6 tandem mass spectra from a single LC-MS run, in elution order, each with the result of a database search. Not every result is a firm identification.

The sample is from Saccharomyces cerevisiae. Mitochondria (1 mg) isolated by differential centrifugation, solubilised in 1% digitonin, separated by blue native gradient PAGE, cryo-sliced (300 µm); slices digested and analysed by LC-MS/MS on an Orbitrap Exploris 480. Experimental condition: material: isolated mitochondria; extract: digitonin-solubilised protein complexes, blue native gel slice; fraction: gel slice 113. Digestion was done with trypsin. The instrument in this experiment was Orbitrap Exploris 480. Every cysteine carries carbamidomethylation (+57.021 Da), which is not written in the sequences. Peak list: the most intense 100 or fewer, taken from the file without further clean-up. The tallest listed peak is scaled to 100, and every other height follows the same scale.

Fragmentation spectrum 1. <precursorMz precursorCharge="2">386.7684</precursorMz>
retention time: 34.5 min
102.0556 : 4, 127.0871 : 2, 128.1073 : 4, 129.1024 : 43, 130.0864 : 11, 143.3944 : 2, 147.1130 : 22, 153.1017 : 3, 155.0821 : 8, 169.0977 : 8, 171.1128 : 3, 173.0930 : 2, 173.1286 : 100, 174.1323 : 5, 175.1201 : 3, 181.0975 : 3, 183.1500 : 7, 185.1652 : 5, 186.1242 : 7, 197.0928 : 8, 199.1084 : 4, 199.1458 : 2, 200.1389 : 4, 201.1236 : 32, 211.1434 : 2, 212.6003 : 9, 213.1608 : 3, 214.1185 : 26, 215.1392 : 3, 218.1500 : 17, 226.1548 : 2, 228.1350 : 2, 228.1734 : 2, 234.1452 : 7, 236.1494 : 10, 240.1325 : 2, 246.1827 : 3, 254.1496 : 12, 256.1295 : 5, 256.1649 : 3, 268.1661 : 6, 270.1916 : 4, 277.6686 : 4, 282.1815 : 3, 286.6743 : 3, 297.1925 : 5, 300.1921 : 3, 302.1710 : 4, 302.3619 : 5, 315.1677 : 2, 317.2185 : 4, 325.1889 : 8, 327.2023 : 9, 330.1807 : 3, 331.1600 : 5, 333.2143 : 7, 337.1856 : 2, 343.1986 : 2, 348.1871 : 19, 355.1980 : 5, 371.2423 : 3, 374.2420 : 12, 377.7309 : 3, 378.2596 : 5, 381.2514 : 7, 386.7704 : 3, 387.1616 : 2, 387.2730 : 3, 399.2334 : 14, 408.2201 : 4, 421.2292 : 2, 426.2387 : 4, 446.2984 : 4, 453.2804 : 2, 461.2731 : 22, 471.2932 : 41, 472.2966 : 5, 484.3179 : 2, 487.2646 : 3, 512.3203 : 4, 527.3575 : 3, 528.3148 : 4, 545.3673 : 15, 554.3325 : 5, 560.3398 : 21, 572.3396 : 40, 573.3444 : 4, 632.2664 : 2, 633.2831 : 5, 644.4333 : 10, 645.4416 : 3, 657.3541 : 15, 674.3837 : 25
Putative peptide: KVVLSVK
Confidence: good, 90%
Theoretical neutral mass: 771.5218 Da
Organism: Saccharomyces cerevisiae
Ion assignments:
- 129.1024: y1-H2O
- 130.0864: y1-NH3
- 147.1130: y1
- 211.1434: b2-NH3
- 215.1392: y4-NH3++
- 228.1734: b2
- 246.1827: y2
- 333.2143: y3
- 378.2596: p-NH3++
- 386.7704: p++
- 446.2984: y4
- 527.3575: b5
- 545.3673: y5
- 644.4333: y6
- 645.4416: y6 iso1

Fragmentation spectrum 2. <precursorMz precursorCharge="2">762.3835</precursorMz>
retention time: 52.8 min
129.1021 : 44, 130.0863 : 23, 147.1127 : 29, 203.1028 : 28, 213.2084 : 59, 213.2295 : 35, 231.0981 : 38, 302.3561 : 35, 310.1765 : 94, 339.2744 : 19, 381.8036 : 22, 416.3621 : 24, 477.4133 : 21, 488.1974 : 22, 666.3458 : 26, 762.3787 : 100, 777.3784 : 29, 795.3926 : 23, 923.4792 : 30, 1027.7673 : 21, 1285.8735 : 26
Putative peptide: TEEQLKEAGIDYK
Confidence: firm, 99%
Theoretical neutral mass: 1522.7515 Da
Organism: Saccharomyces cerevisiae
Ion assignments:
- 129.1021: y1-H2O
- 130.0863: y1-NH3
- 147.1127: y1
- 203.1028: a2
- 231.0981: b2
- 310.1765: y2
- 488.1974: b4
- 666.3458: y6
- 762.3787: p++
- 777.3784: y7-H2O
- 795.3926: y7
- 923.4792: y8

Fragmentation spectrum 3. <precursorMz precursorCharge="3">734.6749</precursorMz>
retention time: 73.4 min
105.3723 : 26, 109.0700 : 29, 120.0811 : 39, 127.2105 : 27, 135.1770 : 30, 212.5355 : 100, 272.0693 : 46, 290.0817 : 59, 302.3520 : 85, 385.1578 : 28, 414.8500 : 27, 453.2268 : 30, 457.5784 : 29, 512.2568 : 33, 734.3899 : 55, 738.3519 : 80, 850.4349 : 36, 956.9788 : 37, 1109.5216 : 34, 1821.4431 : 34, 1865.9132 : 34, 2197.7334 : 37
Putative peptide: ECLFLDTVDKNEPEAHER
Confidence: tentative, 60%
Ion assignments:
- 120.0811: F immonium
- 272.0693: b2-H2O
- 290.0817: b2
- 385.1578: b3-H2O
- 512.2568: y4
- 738.3519: y6
- 956.9788: y16++
- 1109.5216: y9

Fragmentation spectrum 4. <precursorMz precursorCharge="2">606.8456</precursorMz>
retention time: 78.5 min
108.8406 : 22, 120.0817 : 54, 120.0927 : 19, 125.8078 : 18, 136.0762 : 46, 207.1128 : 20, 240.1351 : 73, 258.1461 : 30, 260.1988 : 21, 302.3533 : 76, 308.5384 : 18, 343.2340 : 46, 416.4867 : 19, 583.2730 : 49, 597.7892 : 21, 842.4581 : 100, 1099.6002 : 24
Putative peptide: LSGLPLEGADIK
Confidence: good, 90%
Theoretical neutral mass: 1211.6762 Da
Organism: Saccharomyces cerevisiae
Ion assignments:
- 240.1351: b3-H2O
- 258.1461: b3
- 260.1988: y2
- 583.2730: PLEGAD internal
- 842.4581: y8
- 1099.6002: y11

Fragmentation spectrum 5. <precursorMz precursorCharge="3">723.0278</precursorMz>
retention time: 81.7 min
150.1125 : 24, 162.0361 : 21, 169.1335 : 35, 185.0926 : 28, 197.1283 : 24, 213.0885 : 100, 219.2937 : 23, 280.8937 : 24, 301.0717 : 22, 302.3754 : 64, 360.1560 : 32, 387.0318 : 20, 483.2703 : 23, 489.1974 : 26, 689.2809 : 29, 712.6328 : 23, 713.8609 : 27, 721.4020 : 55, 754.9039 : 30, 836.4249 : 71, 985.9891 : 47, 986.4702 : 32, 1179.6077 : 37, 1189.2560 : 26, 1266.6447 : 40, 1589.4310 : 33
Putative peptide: VPDFEAEISTNKDQAALYR
Confidence: good, 90%
Theoretical neutral mass: 2166.0593 Da
Organism: Saccharomyces cerevisiae
Ion assignments:
- 169.1335: a2
- 197.1283: b2
- 360.1560: PDF internal
- 489.1974: PDFE internal
- 689.2809: PDFEAE internal
- 721.4020: y6
- 754.9039: y13++
- 836.4249: y7
- 985.9891: y17++
- 1179.6077: y10
- 1266.6447: y11

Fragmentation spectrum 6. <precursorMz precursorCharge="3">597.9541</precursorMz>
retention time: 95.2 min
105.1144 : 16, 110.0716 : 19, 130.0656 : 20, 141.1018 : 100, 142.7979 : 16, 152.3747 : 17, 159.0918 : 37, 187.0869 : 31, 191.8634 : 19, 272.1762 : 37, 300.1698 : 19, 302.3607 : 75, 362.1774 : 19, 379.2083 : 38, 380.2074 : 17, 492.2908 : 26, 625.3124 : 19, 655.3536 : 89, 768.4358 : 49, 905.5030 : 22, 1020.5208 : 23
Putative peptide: LWNENDDHLYIFGR
Confidence: firm, 99%
Theoretical neutral mass: 1790.8376 Da
Organism: Saccharomyces cerevisiae
Ion assignments:
- 110.0716: H immonium
- 159.0918: W immonium
- 272.1762: a2
- 300.1698: b2
- 362.1774: y3-NH3
- 379.2083: y3
- 492.2908: y4
- 655.3536: y5
- 768.4358: y6
- 905.5030: y7
- 1020.5208: y8